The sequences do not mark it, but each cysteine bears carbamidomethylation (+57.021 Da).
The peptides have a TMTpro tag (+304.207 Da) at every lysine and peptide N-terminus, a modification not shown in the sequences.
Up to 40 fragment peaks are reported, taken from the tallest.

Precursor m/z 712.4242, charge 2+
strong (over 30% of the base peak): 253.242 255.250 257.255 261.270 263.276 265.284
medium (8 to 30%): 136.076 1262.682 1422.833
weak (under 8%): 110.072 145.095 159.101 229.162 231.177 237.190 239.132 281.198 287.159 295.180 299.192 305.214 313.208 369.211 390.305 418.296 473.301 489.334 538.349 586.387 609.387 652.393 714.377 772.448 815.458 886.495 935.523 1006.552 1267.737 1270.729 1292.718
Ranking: {"IAYYASK": "90%"}
Calculated mass: 1422.8368 Da | Bonds covered: 5 of 6 | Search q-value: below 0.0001 | Residues the ladder does not order: S6-K7
Peak assignments:
- imm. Y, 136.076
- y(4), 772.448
- b(4), 815.458
- y(3), 609.387
- b(1), 418.296
- b(3), 652.393
- y(2), 538.349
- b(2), 489.334
- cleaved tag, 305.214
- a(1), 390.305
- b(5), 886.495
- y(6), 1006.552

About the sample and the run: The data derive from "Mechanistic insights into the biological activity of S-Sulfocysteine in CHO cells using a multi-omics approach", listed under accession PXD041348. Organism of origin: Cricetulus griseus. Sample details: run type: fraction series; strain: CHO-K1 GS; material: cells; extract: tryptic peptides, high pH reversed-phase fraction; fraction: fraction 4. The peptides come from proteins digested with trypsin. Spectrometer: timsTOF Pro.